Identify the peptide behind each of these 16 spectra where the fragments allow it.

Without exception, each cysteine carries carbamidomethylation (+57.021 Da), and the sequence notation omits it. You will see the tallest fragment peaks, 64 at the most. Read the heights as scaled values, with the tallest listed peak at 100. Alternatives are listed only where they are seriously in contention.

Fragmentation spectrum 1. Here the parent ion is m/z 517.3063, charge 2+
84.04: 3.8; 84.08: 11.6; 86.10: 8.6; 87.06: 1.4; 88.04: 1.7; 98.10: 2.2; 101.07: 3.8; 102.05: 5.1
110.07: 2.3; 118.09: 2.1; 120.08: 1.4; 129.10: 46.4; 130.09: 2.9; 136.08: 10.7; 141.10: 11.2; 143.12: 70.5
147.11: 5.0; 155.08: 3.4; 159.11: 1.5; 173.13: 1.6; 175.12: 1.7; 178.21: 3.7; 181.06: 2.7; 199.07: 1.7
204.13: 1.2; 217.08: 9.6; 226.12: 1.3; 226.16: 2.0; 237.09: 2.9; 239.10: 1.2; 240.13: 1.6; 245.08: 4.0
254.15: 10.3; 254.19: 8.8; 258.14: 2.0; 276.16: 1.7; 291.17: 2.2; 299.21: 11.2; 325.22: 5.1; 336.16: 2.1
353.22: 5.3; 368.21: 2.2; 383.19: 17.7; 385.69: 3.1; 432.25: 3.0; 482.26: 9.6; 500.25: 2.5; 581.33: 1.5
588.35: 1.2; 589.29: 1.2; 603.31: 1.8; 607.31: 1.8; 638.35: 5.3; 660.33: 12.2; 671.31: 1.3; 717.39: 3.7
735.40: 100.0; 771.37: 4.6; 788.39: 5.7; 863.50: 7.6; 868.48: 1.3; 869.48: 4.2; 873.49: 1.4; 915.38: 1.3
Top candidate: no reliable match

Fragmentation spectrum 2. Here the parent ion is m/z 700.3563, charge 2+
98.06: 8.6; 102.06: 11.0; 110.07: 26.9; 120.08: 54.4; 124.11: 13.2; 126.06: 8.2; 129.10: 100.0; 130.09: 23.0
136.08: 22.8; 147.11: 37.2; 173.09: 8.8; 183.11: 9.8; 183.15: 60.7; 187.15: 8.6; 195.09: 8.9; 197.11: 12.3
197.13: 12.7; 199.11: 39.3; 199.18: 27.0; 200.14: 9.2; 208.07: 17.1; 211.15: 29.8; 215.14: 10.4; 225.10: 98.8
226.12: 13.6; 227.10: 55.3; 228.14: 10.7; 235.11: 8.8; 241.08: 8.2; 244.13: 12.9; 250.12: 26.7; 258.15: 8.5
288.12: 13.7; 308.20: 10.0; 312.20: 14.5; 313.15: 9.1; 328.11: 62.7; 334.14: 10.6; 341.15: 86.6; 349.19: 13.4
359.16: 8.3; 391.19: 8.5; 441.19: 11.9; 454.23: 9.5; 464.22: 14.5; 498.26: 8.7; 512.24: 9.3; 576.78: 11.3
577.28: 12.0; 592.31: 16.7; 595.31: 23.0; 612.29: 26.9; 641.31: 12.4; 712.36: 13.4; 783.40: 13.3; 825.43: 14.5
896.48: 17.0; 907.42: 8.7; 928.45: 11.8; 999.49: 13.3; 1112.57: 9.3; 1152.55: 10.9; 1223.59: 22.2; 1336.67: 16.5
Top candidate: EPNIY(+79.97)LLN(+0.98)KSK 50% or EPNIYLLN(+0.98)KS(+79.97)K 30% or PENIYLLN(+0.98)KS(+79.97)K 10%
Fragment ions under the best match: 129.10 (y1-H2O); 341.15 (b3); 227.10 (b2); 199.11 (a2); 147.11 (y1); 130.09 (y1-NH3); 136.08 (immonium Y); 928.45 (y7-H2O); 102.06 (a1); 454.23 (b4); 313.15 (a3)

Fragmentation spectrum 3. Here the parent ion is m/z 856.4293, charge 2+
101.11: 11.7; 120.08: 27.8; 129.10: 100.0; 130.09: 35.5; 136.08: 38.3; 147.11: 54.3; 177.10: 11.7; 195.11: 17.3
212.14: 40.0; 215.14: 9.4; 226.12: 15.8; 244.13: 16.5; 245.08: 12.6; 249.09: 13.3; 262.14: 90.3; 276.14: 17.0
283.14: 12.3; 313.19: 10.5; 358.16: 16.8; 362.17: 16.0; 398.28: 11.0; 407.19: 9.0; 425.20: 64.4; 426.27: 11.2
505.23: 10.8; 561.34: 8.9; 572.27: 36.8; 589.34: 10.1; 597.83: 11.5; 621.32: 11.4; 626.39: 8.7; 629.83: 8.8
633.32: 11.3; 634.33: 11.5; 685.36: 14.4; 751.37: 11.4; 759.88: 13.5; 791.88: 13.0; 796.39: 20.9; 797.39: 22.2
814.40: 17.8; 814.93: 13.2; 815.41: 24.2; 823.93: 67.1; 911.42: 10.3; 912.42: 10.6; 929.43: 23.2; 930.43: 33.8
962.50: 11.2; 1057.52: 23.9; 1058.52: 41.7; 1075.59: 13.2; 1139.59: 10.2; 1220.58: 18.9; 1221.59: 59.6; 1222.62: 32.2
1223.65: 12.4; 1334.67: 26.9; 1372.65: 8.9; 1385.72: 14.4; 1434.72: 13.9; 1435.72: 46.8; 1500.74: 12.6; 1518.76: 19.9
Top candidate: KM(+15.99)TLYKDELFYDK at M+2 99%
Fragment ions: 129.10 (y1-H2O); 262.14 (y2); 425.20 (y3); 1221.59 (y9 isotope); 147.11 (y1); 1435.72 (y11 isotope); 1058.52 (y8 isotope); 212.14 (b2-CH4SO); 136.08 (immonium Y); 572.27 (y4); 130.09 (y1-NH3); 930.43 (y7 isotope); 120.08 (immonium F); 815.41 (y6 isotope); 1057.52 (y8); 929.43 (y7); 797.39 (y6-H2O isotope); 796.39 (y6-H2O); 1220.58 (y9); 814.40 (y6); 276.14 (b2); 358.16 (int(DEL)); 244.13 (y2-H2O); 362.17 (int(M(+15.99)TL)); 685.36 (y5); 1434.72 (y11); 249.09 (int(M(+15.99)T)); 245.08 (int(DE)); 101.11 (a1); 634.33 (b10-H2O 2+); 426.27 (b4-CH4SO); 505.23 (int(DELF)); 912.42 (y7-H2O isotope); 313.19 (b3-CH4SO); 911.42 (y7-H2O); 589.34 (b5-CH4SO); 215.14 (int(TL)); 407.19 (y3-H2O)

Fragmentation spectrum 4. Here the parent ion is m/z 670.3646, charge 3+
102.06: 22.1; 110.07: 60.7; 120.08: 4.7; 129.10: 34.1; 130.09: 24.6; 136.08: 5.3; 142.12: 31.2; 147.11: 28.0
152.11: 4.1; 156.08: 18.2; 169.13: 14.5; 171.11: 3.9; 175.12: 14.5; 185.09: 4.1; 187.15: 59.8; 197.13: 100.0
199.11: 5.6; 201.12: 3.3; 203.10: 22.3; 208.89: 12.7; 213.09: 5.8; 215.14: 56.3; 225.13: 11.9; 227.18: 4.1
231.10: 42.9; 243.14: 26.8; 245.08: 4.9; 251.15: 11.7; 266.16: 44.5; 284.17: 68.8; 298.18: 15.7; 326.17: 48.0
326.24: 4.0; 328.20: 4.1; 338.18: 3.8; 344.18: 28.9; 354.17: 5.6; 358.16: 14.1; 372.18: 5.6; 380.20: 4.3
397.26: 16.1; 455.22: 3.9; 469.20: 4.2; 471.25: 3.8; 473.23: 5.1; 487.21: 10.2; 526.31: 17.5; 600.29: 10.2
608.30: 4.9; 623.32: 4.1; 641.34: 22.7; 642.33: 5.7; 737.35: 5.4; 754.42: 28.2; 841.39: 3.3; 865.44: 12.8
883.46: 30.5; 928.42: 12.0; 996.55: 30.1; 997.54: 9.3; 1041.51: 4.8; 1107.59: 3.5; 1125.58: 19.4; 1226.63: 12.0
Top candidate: unassigned

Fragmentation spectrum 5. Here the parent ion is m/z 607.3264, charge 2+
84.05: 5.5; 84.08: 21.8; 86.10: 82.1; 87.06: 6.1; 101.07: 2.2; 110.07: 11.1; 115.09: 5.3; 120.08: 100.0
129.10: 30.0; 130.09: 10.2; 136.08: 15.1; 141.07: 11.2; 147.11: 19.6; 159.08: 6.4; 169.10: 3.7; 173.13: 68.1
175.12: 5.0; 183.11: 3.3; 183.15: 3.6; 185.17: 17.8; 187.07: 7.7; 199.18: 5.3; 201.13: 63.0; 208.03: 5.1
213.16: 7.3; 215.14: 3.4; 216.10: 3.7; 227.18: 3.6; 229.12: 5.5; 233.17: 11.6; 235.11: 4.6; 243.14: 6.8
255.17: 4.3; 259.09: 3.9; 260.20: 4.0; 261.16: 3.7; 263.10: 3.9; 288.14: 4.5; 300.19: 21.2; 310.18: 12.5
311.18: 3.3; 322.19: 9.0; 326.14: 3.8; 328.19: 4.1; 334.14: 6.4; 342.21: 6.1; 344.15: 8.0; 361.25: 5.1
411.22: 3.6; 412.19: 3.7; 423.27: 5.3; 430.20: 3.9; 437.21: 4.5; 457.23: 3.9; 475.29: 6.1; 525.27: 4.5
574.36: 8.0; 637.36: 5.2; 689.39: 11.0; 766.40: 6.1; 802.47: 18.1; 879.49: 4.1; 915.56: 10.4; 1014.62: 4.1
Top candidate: no reliable match

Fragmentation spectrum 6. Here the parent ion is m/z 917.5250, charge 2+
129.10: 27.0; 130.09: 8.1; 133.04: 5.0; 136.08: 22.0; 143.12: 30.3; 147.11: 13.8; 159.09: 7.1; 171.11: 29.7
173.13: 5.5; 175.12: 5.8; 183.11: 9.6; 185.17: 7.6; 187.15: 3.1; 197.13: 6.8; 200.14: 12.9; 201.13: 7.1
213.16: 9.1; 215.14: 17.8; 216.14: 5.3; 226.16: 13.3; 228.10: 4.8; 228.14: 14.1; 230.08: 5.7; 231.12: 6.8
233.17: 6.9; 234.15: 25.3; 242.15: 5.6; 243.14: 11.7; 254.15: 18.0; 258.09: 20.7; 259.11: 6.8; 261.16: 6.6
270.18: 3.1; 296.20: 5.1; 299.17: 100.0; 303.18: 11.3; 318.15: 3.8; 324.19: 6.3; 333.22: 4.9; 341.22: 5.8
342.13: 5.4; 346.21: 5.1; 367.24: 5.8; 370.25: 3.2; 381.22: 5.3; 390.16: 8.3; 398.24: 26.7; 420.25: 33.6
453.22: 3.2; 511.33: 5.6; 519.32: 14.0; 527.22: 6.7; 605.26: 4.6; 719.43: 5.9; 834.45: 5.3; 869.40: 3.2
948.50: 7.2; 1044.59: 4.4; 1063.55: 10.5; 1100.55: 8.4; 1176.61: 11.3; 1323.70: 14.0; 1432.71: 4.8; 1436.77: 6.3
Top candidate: unknown

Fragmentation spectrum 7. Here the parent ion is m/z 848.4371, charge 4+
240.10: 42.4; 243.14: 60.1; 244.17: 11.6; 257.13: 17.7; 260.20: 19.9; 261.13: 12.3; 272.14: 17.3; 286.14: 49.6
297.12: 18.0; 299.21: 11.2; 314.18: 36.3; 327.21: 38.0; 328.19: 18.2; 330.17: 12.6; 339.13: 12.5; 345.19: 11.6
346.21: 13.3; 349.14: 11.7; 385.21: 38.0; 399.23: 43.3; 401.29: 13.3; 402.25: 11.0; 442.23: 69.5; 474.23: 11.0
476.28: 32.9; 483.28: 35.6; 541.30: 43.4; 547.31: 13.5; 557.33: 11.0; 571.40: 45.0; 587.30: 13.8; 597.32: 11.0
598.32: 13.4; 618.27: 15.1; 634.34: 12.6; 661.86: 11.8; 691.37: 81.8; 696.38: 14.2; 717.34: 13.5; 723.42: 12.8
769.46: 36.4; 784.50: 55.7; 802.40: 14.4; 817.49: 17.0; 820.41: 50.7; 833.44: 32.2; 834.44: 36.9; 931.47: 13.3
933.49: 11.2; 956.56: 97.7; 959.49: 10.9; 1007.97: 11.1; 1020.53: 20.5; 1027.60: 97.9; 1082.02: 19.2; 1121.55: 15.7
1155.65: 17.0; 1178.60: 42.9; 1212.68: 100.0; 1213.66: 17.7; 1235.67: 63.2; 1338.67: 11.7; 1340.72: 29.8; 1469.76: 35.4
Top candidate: no peptide assigned

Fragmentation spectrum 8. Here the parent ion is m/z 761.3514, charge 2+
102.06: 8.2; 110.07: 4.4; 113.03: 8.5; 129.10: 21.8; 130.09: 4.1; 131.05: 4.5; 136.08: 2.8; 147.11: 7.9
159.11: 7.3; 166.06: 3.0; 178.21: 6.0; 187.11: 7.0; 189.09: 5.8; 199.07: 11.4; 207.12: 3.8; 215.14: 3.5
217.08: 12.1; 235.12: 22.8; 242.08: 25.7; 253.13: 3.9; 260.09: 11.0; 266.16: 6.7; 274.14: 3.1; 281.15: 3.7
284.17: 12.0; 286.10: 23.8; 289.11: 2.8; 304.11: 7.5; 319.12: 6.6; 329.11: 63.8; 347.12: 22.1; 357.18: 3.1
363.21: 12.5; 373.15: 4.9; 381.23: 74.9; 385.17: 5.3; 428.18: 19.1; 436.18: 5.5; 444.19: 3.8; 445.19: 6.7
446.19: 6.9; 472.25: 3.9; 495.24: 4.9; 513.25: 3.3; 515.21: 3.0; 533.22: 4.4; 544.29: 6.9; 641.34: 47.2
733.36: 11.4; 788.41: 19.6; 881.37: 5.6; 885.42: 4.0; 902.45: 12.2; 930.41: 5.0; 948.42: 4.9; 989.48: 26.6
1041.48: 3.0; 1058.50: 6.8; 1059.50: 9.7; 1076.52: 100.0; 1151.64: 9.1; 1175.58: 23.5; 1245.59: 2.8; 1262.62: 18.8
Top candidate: (+42.01)-SESVSSNFPYPHK at M+1 90%
Fragment ions: 1076.52 (y9); 381.23 (y3); 641.34 (y5); 989.48 (y8); 1175.58 (y10); 235.12 (int(PH)); 129.10 (y1-H2O); 788.41 (y6); 1262.62 (y11); 363.21 (y3-H2O); 902.45 (y7); 217.08 (int(ES)); 284.17 (y2); 199.07 (int(ES-H2O)); 1059.50 (y9-NH3); 102.06 (a1); 147.11 (y1); 159.11 (int(SV-CO)); 187.11 (int(SV)); 544.29 (y4); 1058.50 (y9-H2O); 266.16 (y2-H2O); 445.19 (b4); 189.09 (int(ES-CO)); 436.18 (int(SSNF)); 495.24 (int(PYPH)); 110.07 (immonium H); 130.09 (y1-NH3); 885.42 (y7-NH3); 207.12 (int(PH-CO)); 274.14 (int(SVS)); 289.11 (int(SSN)); 136.08 (immonium Y); 1245.59 (y11-NH3)

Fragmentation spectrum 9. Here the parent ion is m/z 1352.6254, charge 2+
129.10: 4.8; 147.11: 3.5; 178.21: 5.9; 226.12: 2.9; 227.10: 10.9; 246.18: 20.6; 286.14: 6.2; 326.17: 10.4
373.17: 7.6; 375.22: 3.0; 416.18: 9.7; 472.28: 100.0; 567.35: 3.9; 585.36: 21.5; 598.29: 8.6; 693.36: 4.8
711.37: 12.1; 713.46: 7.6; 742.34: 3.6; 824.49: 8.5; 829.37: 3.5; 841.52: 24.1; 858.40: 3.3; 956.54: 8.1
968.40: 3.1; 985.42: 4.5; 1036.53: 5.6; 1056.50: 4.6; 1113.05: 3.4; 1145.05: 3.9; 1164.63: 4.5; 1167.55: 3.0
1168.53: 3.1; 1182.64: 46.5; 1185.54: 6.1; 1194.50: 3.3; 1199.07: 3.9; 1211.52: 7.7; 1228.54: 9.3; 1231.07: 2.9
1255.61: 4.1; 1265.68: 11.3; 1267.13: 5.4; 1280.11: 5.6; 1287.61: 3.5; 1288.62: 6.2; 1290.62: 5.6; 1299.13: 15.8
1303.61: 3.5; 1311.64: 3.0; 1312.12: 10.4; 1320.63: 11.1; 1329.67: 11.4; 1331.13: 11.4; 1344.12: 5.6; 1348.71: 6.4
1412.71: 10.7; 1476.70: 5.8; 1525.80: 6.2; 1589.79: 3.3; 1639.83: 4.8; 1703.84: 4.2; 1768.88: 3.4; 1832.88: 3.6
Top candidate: (+42.01)-SLGDLNNDENLM(+15.99)M(+15.99)PEDQKLPEVK at M+1 75% or (+42.01)-SLGDLNN(+0.98)DENLM(+15.99)M(+15.99)PEDQKLPEVK 5% or (+42.01)-SLGDLN(+0.98)NDENLM(+15.99)M(+15.99)PEDQKLPEVK 5%
Fragment ions under the best match: 472.28 (y4); 1182.64 (y10); 841.52 (y7); 585.36 (y5); 246.18 (y2); 711.37 (int(PEDQKL)); 1329.67 (y11); 1265.68 (y11-CH4SO); 227.10 (int(PE)); 1412.71 (y12-CH4SO); 326.17 (int(PEV)); 598.29 (int(PEDQK)); 824.49 (y7-NH3); 956.54 (y8); 713.46 (y6); 286.14 (int(LGD)); 1525.80 (y13-CH4SO); 1476.70 (y12); 129.10 (y1-H2O); 1639.83 (y14-CH4SO); 1164.63 (y10-H2O); 1703.84 (y14); 1255.61 (y22-CH4SO 2+); 1199.07 (y21-CH4SO 2+); 567.35 (y5-H2O); 1145.05 (y19 2+); 1832.88 (y15); 1287.61 (y22 2+); 147.11 (y1); 1768.88 (y15-CH4SO); 1113.05 (y19-CH4SO 2+); 1589.79 (y13); 375.22 (y3); 1231.07 (y21 2+)

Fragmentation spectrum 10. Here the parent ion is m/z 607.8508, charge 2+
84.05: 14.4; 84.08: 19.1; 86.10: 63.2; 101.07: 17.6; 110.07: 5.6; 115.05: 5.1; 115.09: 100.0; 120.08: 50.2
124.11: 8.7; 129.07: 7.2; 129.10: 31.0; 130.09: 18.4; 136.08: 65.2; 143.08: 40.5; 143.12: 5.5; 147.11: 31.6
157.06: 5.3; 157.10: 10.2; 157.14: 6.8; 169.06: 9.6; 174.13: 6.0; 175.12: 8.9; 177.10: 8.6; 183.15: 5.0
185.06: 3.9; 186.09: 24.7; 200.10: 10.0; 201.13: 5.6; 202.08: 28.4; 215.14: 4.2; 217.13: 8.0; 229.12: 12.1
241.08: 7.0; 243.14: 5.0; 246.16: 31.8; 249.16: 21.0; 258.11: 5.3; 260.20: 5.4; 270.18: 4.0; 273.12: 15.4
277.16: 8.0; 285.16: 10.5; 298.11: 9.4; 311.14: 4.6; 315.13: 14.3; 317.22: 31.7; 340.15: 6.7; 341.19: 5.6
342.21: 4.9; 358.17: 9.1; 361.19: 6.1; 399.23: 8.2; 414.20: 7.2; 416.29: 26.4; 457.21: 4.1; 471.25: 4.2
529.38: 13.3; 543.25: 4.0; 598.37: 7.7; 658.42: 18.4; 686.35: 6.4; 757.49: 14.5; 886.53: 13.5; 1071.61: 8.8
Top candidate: (+42.01)-VGQEVEIVGIK at M+2 95%
Fragment ions: 86.10 (immonium L/I); 317.22 (y3); 147.11 (y1); 129.10 (y1-H2O); 416.29 (y4); 84.08 (immonium K-NH3); 658.42 (y6); 130.09 (y1-NH3); 101.07 (immonium Q); 757.49 (y7); 84.05 (immonium E-H2O); 315.13 (int(GQE)); 886.53 (y8); 529.38 (y5); 358.17 (int(EVE)); 1071.61 (y10); 399.23 (int(EIVG)); 414.20 (int(GQEV)); 340.15 (int(EVE-H2O)); 260.20 (y2); 342.21 (int(VEI)); 471.25 (int(EVEI)); 270.18 (int(IVG))

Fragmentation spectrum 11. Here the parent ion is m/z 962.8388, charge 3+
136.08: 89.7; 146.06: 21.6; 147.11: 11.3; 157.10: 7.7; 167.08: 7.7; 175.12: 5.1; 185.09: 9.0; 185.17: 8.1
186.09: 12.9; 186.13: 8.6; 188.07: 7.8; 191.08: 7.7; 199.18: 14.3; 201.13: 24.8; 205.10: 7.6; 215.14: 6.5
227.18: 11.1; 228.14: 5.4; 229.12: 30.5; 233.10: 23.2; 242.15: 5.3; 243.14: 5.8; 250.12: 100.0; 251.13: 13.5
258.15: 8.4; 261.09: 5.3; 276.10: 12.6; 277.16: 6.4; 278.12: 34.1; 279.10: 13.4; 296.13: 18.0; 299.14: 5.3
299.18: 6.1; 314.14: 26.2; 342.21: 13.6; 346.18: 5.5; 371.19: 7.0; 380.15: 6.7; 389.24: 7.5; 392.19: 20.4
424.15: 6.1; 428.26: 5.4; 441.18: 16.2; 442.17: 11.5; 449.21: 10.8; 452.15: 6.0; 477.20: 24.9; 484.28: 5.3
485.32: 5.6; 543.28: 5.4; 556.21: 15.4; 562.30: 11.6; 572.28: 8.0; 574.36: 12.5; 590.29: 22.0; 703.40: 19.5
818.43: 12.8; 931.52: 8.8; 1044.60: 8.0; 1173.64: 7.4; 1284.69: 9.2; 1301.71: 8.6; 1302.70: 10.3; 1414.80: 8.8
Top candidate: no peptide assigned

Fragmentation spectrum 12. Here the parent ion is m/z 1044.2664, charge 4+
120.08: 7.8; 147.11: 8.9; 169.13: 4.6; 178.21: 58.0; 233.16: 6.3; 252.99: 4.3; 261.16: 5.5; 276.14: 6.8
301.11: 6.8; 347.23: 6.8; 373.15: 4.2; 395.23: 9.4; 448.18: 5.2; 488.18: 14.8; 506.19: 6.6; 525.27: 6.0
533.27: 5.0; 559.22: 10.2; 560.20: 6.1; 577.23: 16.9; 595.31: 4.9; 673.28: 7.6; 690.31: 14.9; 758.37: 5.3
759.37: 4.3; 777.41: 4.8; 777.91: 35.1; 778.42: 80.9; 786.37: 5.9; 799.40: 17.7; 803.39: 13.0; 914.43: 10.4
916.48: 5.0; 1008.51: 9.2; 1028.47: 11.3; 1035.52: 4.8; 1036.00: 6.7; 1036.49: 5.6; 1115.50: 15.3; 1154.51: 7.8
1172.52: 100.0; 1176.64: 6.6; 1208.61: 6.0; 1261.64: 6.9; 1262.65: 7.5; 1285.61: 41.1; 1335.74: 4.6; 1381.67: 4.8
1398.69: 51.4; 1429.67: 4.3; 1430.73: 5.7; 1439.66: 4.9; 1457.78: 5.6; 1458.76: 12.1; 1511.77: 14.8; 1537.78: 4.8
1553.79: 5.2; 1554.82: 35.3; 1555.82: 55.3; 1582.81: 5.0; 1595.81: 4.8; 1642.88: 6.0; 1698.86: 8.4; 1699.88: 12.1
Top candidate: unidentified

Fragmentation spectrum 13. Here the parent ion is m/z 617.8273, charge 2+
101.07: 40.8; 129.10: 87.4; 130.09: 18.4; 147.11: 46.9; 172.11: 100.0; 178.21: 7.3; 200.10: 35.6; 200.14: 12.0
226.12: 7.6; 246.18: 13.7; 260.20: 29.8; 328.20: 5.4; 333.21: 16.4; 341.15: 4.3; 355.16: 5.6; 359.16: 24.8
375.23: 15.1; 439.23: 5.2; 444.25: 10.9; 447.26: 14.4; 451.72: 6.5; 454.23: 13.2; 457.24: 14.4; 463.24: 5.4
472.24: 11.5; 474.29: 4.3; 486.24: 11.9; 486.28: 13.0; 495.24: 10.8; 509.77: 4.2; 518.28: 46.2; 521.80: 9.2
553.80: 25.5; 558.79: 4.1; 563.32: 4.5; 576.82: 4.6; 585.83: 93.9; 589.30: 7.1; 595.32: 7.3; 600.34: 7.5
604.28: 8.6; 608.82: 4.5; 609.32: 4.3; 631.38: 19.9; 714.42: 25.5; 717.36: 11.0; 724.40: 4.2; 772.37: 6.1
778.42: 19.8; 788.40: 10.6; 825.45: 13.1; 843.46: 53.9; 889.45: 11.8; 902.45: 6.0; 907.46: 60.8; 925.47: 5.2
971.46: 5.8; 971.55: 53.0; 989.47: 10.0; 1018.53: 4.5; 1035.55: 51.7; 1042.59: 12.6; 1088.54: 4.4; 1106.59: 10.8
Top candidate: no reliable match

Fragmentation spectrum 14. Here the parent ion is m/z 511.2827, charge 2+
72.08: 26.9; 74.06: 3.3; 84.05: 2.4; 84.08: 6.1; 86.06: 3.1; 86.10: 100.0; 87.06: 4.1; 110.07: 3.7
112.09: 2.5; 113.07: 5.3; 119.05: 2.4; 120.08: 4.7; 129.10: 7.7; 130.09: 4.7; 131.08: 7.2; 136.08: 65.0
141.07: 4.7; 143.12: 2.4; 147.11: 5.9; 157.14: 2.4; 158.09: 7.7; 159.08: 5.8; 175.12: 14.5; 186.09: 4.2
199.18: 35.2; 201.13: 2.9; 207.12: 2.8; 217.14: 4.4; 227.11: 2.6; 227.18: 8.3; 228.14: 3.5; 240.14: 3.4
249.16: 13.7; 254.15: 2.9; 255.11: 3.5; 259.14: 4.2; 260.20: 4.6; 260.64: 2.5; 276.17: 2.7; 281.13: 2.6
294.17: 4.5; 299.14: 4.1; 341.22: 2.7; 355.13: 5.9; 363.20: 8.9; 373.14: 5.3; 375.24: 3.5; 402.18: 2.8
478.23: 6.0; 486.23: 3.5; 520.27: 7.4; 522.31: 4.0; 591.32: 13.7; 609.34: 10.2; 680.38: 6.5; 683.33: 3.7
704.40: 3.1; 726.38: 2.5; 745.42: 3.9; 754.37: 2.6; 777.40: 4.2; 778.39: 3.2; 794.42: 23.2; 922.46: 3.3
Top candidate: LLNASFVTR at M+1 85%
Fragment ions: 86.10 (immonium L/I); 199.18 (a2); 72.08 (immonium V); 794.42 (y7); 175.12 (y1); 609.34 (y5); 227.18 (b2); 158.09 (y1-NH3); 131.08 (int(AS-CO)); 680.38 (y6); 159.08 (int(AS)); 141.07 (int(AS-H2O)); 120.08 (immonium F); 186.09 (int(NA)); 259.14 (y2-NH3); 777.40 (y7-NH3); 87.06 (immonium N); 522.31 (y4); 375.24 (y3); 228.14 (int(LN)); 74.06 (immonium T); 778.39 (y7-NH3 isotope); 201.13 (int(VT)); 276.17 (y2); 341.22 (b3); 112.09 (immonium R-NH3)

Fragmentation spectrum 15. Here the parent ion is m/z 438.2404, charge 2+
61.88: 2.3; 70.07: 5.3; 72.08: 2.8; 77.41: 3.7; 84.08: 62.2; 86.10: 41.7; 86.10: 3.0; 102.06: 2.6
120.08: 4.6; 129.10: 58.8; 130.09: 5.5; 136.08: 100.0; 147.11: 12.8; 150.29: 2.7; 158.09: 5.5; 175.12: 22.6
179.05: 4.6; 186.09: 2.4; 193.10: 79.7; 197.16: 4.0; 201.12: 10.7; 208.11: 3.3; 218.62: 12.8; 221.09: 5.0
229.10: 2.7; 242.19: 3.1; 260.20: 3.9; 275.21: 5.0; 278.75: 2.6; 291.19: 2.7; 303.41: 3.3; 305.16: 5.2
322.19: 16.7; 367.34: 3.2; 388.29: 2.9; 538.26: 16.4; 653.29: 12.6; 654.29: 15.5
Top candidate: no reliable match

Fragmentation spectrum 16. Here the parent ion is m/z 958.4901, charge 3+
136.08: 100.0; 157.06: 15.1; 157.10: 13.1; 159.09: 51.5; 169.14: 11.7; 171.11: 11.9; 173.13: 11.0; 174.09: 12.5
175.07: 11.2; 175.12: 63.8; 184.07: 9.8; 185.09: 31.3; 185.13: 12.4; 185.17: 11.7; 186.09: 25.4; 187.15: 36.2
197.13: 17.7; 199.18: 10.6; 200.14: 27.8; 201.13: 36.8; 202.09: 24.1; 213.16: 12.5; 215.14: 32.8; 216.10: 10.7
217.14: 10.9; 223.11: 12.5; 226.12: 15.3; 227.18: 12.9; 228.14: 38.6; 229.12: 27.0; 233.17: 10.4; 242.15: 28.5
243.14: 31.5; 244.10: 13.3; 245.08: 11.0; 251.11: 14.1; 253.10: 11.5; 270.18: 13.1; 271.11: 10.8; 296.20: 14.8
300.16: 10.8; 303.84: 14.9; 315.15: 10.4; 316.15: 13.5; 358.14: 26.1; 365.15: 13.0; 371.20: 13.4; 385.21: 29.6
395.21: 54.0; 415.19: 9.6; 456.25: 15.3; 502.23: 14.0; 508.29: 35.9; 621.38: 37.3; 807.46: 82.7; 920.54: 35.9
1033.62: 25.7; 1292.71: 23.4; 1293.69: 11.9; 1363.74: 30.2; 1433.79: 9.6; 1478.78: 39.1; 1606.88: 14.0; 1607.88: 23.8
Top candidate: not identified

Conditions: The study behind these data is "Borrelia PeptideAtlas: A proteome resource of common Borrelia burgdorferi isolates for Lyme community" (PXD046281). Taxonomy: Borreliella burgdorferi.